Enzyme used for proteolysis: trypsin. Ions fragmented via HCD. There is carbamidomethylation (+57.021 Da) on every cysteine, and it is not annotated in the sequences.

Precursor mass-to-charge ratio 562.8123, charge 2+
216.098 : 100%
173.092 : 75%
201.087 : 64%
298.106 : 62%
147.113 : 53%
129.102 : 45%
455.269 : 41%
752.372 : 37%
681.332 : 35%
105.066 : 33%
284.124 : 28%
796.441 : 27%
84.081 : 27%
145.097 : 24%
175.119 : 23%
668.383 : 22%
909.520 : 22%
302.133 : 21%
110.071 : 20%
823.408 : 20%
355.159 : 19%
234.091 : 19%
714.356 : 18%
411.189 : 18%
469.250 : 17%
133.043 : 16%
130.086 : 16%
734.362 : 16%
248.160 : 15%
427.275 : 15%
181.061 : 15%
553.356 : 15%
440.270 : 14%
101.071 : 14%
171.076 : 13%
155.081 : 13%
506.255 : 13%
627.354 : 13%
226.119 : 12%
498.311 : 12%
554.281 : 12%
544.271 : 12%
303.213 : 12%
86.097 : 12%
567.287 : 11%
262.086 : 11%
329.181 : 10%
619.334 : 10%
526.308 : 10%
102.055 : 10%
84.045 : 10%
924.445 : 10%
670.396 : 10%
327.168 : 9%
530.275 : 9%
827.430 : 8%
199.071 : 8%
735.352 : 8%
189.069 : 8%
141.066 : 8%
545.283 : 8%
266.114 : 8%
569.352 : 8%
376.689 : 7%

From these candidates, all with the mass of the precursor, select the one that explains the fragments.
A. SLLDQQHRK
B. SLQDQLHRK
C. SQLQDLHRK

It's C: SQLQDLHRK. b and y ions that find a matching peak: 3 for A, 6 for B and 10 for C.

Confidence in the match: 99%
Fragment annotation: imm(Q-NH3) = 84.045; imm(K-NH3) = 84.081; imm(L/I) = 86.097; imm(Q) = 101.071; imm(H) = 110.071; y1-H2O = 129.102; y1-NH3 = 130.086; y1 = 147.113; b2-NH3 = 199.071; b2 = 216.098; y2 = 303.213; b3 = 329.181; y3 = 440.270; y7++ = 455.269; y4 = 553.356; y5 = 668.383; y6 = 796.441; y7 = 909.520